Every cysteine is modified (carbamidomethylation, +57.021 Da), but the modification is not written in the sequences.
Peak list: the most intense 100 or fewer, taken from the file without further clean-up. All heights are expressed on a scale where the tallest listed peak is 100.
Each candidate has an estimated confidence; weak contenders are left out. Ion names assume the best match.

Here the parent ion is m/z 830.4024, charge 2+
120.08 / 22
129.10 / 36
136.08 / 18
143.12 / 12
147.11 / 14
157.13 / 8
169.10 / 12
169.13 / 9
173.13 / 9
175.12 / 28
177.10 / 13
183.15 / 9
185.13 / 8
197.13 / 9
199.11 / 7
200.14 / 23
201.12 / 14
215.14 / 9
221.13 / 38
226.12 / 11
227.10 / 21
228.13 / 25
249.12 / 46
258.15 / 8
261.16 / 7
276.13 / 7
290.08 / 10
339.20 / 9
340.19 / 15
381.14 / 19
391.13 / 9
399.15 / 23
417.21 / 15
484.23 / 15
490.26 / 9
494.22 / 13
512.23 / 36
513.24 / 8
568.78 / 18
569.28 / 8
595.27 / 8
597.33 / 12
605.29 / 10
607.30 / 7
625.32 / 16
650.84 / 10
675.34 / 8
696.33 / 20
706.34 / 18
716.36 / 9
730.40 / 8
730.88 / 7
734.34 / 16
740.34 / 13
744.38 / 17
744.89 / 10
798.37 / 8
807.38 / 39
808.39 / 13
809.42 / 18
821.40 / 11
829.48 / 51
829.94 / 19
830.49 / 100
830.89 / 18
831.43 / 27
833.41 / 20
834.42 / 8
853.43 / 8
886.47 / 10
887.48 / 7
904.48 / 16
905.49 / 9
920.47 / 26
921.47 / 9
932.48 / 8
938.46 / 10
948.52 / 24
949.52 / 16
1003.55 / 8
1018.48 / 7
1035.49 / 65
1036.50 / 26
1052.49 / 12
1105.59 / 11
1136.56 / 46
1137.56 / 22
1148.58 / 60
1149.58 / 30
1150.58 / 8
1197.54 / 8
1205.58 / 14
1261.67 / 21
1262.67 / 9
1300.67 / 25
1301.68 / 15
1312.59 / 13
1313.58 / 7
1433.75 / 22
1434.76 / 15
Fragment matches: y9+ (1035.49) | y10+ (1148.58) | y7+ (807.38) | b5+ (512.23) | y1-H2O+ (129.10) | y10+ 13C (1149.58) | y9+ 13C (1036.50) | y8+ (920.47) | b4+ (399.15) | y11+ (1261.67) | b4-H2O+ (381.14) | y6+ (706.34) | y13++ (744.38) | b6+ (625.32) | PEL internal (340.19) | y1+ (147.11) | y7+ 13C (808.39) | b7+ (740.34) | b5-H2O+ (494.22) | a6+ (597.33) | prec-H2O++ (821.40) | y13++ 13C (744.89) | y5+ (605.29) | y11+ 13C (1262.67) | y4+ (490.26) | y8+ 13C (921.47) | b8+ (853.43) | b5+ 13C (513.24) | y10+ 13C2 (1150.58) | y2-NH3+ (258.15) | b6-H2O+ (607.30) | y9-NH3+ (1018.48)
Putative IDs:
1. N[Deamidated]GPELLDITTDNTQK [strong]
PTMs: deamidation on N1
Chemical formula: C69H114N18O29
Bonds covered: 10 of 14
Neutral mass: 1658.790 Da
Order not fixed by the main ion series: N1-G2, P3-E4, N12-Q14

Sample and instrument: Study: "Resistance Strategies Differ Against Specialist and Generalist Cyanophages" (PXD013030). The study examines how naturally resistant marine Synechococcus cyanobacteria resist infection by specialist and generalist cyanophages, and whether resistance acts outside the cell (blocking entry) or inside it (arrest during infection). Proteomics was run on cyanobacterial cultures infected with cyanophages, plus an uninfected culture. Experimental condition: organism: Synechococcus; treatment: cyanophage infection. Cleaved with trypsin. MS/MS on Q Exactive, fragmentation by HCD.